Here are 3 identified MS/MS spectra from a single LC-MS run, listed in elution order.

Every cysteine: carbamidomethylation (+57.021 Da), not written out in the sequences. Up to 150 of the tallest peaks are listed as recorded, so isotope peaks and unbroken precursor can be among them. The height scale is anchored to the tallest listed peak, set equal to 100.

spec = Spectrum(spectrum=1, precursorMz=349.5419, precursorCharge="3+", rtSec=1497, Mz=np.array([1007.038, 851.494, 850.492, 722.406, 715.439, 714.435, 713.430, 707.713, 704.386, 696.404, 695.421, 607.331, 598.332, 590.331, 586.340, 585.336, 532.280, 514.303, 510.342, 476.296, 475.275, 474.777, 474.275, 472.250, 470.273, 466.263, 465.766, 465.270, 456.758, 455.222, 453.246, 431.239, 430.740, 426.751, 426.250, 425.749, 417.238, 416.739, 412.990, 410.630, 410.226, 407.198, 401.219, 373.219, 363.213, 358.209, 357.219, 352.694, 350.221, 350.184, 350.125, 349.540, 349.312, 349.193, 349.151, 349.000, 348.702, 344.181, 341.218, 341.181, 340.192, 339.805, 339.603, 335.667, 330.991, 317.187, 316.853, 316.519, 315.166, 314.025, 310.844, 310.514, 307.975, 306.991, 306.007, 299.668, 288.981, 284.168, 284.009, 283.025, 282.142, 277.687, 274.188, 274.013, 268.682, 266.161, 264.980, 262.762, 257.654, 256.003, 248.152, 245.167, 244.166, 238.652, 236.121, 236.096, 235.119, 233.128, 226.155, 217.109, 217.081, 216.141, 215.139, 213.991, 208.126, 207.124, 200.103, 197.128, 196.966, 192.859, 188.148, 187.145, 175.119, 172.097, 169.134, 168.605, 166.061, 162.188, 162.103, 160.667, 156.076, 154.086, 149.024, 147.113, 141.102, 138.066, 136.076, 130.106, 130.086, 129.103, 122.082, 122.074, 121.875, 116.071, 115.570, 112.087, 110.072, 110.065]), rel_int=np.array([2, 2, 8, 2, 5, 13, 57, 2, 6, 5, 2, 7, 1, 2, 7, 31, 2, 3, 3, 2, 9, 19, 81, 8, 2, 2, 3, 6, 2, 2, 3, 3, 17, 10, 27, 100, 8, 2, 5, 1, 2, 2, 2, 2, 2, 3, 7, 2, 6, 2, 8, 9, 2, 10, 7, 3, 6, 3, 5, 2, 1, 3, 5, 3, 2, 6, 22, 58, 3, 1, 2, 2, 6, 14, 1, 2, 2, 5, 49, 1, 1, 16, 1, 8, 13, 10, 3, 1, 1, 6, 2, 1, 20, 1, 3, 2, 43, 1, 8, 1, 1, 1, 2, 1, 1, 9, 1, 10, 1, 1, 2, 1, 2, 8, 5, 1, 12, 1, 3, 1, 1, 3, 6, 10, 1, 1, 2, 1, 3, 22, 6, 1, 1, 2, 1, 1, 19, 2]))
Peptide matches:
* VPHKLNNPK, high
PTMs: none | Protein: U5 small nuclear ribonucleoprotein 200 kDa helicase (SNRNP200, O75643) | Order not shown by the fragments: none
Fragment ions: 147.113 y1 +K | 244.166 y2 +P | 358.209 y3 +N | 472.250 y4 +N | 585.336 y5 +L | 713.430 y6 +K | 357.219 y6++ | 850.492 y7 +H | 425.749 y7++ | 284.168 y7+++ | 474.275 y8++ +P | 316.519 y8+++ | 197.128 b2 +VP | 129.103 y1-H2O | 130.086 y1-NH3 | 226.155 y2-H2O | 341.181 y3-NH3 | 455.222 y4-NH3 | 696.404 y6-NH3 | 417.238 y7-NH3++ | 169.134 a2 | 349.540 parent+++ | 207.124 internal-PH-CO | 235.119 internal-PH | 266.161 internal-HK | 363.213 internal-PHK | 470.273 internal-KLNN | 476.296 internal-PHKL | 704.386 internal-PHKLNN | 110.072 Imm-H | 130.106 y1-H2O isotope | 208.126 internal-PH-CO isotope | 236.121 internal-PH isotope | 245.167 y2 isotope | 316.853 y8+++ isotope | 317.187 y8+++ 2nd isotope | 426.250 y7++ isotope | 426.751 y7++ 2nd isotope | 474.777 y8++ isotope | 475.275 y8++ 2nd isotope | 586.340 y5 isotope | 714.435 y6 isotope | 715.439 y6 2nd isotope | 851.494 y7 isotope

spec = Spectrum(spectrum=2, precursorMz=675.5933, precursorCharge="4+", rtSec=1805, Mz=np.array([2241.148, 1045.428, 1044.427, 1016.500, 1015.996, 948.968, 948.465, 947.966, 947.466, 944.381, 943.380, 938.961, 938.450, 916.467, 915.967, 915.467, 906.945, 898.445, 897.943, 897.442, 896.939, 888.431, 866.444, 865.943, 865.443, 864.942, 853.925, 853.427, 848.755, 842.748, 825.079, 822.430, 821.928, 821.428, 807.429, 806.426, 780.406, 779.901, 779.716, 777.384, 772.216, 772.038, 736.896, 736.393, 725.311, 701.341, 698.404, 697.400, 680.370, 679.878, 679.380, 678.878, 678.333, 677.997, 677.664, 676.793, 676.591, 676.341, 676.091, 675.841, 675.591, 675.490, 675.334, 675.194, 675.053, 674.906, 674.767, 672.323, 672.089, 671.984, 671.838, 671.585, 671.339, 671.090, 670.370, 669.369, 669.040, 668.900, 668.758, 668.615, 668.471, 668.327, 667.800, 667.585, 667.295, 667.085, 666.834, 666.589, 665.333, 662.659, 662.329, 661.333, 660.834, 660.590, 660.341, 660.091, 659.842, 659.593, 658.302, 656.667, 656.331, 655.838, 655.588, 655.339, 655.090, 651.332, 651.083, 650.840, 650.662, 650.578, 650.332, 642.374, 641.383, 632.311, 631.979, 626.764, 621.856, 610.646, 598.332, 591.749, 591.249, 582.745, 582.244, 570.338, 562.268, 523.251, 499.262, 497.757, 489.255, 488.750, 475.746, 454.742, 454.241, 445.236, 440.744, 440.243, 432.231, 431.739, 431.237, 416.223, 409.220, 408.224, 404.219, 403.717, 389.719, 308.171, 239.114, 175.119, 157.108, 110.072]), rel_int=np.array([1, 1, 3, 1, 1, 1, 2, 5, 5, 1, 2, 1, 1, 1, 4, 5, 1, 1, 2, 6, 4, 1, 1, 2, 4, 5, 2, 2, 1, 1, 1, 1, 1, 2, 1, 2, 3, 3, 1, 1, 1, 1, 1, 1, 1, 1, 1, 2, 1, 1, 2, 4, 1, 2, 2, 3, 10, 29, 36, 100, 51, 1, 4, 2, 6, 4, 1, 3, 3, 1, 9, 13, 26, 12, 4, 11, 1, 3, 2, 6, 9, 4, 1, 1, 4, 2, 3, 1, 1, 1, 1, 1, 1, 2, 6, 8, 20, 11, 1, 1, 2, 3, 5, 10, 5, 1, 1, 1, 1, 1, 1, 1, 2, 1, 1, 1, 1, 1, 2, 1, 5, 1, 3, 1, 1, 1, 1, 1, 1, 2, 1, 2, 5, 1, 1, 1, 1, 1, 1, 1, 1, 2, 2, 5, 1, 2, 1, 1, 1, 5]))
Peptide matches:
* RAPSSVAHTSM[+15.9949]SDNGGFKRPLAPSGR, high
PTMs: oxidation on M11 | Protein: U5 small nuclear ribonucleoprotein TSSC4 (TSSC4, Q9Y5U2) | Order not shown by the fragments: R1-S5, G15-R19, P20-A22, P23-G25
Fragment ions: 175.119 y1 +R | 416.223 y4 +PSG | 697.400 y7 +PLA | 621.856 y12++ | 678.878 y13++ +N | 736.393 y14++ +D | 779.901 y15++ +S | 853.427 y16++ +M[+15.9949] | 896.939 y17++ +S | 947.466 y18++ +T | 631.979 y18+++ | 1015.996 y19++ +H | 677.664 y19+++ | 701.341 y20+++ +A | 499.262 b5 | 598.332 b6 +V | 669.369 b7 +A | 806.426 b8 +H | 403.717 b8++ | 454.241 b9++ +T | 497.757 b10++ +S | 668.327 b19+++ | 157.108 y1-H2O | 680.370 y7-NH3 | 821.428 y16-CH4SO++ | 864.942 y17-CH4SO++ | 888.431 y17-NH3++ | 915.467 y18-CH4SO++ | 938.450 y18-H2O++ | 938.961 y18-NH3++ | 308.171 b3-NH3 | 445.236 b9-H2O++ | 488.750 b10-H2O++ | 562.268 b11-H2O++ | 570.338 a6 | 659.593 parent-CH4SO++++ | 671.090 parent-H2O++++ | 671.339 parent-NH3++++ | 675.591 parent++++ | 239.114 internal-HT | 409.220 internal-VAHT | 110.072 Imm-H | 404.219 b8++ isotope | 454.742 b9++ isotope | 489.255 b10-H2O++ isotope | 632.311 y18+++ isotope | 659.842 parent-CH4SO++++ isotope | 660.091 parent-CH4SO++++ 2nd isotope | 660.341 parent-CH4SO++++ 3rd isotope | 670.370 b7 isotope | 671.585 parent-NH3++++ isotope | 671.838 parent-NH3++++ 2nd isotope | 672.089 parent-NH3++++ 3rd isotope | 675.841 parent++++ isotope | 676.091 parent++++ 2nd isotope | 676.341 parent++++ 3rd isotope | 677.997 y19+++ isotope | 678.333 y19+++ 2nd isotope | 679.380 y13++ isotope | 679.878 y13++ 2nd isotope | 698.404 y7 isotope | 736.896 y14++ isotope | 780.406 y15++ isotope | 807.429 b8 isotope | 821.928 y16-CH4SO++ isotope | 822.430 y16-CH4SO++ 2nd isotope | 853.925 y16++ isotope | 865.443 y17-CH4SO++ isotope | 865.943 y17-CH4SO++ 2nd isotope | 866.444 y17-CH4SO++ 3rd isotope | 897.442 y17++ isotope | 897.943 y17++ 2nd isotope | 898.445 y17++ 3rd isotope | 915.967 y18-CH4SO++ isotope | 916.467 y18-CH4SO++ 2nd isotope | 947.966 y18++ isotope | 948.465 y18++ 2nd isotope | 948.968 y18++ 3rd isotope | 1016.500 y19++ isotope

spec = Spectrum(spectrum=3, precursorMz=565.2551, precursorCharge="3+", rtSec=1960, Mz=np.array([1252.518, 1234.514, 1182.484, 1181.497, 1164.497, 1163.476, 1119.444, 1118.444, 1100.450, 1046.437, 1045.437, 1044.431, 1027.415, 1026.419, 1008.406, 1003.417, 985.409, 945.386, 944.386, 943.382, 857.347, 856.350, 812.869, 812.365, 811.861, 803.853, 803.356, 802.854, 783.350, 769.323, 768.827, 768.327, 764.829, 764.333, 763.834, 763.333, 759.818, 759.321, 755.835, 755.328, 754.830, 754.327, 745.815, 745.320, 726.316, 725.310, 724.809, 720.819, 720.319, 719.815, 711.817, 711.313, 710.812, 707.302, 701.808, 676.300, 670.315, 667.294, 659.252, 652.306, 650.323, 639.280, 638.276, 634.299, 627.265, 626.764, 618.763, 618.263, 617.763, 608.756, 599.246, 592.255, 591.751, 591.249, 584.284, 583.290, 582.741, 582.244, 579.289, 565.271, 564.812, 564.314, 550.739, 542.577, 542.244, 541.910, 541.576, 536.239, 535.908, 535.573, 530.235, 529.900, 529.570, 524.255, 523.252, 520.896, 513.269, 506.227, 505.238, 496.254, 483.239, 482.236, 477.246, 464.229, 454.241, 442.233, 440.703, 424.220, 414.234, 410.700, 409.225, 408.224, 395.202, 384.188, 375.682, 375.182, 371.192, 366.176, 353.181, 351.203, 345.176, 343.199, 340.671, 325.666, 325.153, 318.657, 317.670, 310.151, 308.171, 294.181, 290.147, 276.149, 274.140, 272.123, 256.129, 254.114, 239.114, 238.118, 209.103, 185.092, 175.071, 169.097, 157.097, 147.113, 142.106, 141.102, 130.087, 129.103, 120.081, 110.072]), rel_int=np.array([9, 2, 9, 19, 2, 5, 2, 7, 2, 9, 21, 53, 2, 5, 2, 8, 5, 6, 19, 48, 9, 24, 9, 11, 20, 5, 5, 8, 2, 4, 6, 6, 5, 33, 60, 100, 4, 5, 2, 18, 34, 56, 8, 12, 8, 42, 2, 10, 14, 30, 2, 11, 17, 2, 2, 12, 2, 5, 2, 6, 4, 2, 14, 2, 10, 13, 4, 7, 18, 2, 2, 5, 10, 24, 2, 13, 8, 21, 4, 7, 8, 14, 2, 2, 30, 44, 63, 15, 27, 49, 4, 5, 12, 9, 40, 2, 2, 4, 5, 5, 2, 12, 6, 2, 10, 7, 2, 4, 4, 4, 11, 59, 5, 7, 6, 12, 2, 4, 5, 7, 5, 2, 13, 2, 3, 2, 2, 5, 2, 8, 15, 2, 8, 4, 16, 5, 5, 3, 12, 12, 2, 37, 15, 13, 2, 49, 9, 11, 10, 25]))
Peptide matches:
* APSSVAHTSMSDN[+0.9840]GGFK, high
PTMs: deamidation on N13 | Protein: U5 small nuclear ribonucleoprotein TSSC4 (TSSC4, Q9Y5U2) | Order not shown by the fragments: none
Fragment ions: 147.113 y1 +K | 294.181 y2 +F | 351.203 y3 +G | 408.224 y4 +G | 523.252 y5 +N[+0.9840] | 638.276 y6 +D | 725.310 y7 +S | 856.350 y8 +M | 943.382 y9 +S | 1044.431 y10 +T | 1181.497 y11 +H | 591.249 y11++ | 1252.518 y12 +A | 626.764 y12++ | 676.300 y13++ +V | 719.815 y14++ +S | 763.333 y15++ +S | 811.861 y16++ +P | 541.576 y16+++ | 169.097 b2 +AP | 256.129 b3 +S | 442.233 b5 +SV | 513.269 b6 +A | 650.323 b7 +H | 325.666 b7++ | 129.103 y1-H2O | 130.087 y1-NH3 | 506.227 y5-NH3 | 707.302 y7-H2O | 1026.419 y10-H2O | 1163.476 y11-H2O | 582.244 y11-H2O++ | 1234.514 y12-H2O | 617.763 y12-H2O++ | 667.294 y13-H2O++ | 710.812 y14-H2O++ | 754.327 y15-H2O++ | 802.854 y16-H2O++ | 238.118 b3-H2O | 325.153 b4-H2O | 424.220 b5-H2O | 410.700 b9-H2O++ | 141.102 a2 | 414.234 a5 | 157.097 internal-PS-CO | 175.071 internal-SS | 185.092 internal-PS | 209.103 internal-AH | 239.114 internal-HT | 254.114 internal-PSS-H2O | 272.123 internal-PSS | 274.140 internal-SSV | 308.171 internal-VAH | 310.151 internal-AHT | 345.176 internal-SSVA | 371.192 internal-PSSV | 395.202 internal-SVAH | 579.289 internal-PSSVAH | 110.072 Imm-H | 120.081 Imm-F | 142.106 a2 isotope | 409.225 y4 isotope | 524.255 y5 isotope | 541.910 y16+++ isotope | 542.244 y16+++ 2nd isotope | 542.577 y16+++ 3rd isotope | 582.741 y11-H2O++ isotope | 591.751 y11++ isotope | 592.255 y11++ 2nd isotope | 618.263 y12-H2O++ isotope | 618.763 y12-H2O++ 2nd isotope | 627.265 y12++ isotope | 639.280 y6 isotope | 711.313 y14-H2O++ isotope | 711.817 y14-H2O++ 2nd isotope | 720.319 y14++ isotope | 720.819 y14++ 2nd isotope | 726.316 y7 isotope | 754.830 y15-H2O++ isotope | 755.328 y15-H2O++ 2nd isotope | 755.835 y15-H2O++ 3rd isotope | 763.834 y15++ isotope | 764.333 y15++ 2nd isotope | 764.829 y15++ 3rd isotope | 803.356 y16-H2O++ isotope | 803.853 y16-H2O++ 2nd isotope | 812.365 y16++ isotope | 812.869 y16++ 2nd isotope | 857.347 y8 isotope | 944.386 y9 isotope | 945.386 y9 2nd isotope | 1027.415 y10-H2O isotope | 1045.437 y10 isotope | 1046.437 y10 2nd isotope

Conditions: Sample: Homo sapiens. The proteins were cleaved with trypsin. Note that fragmentation was by HCD.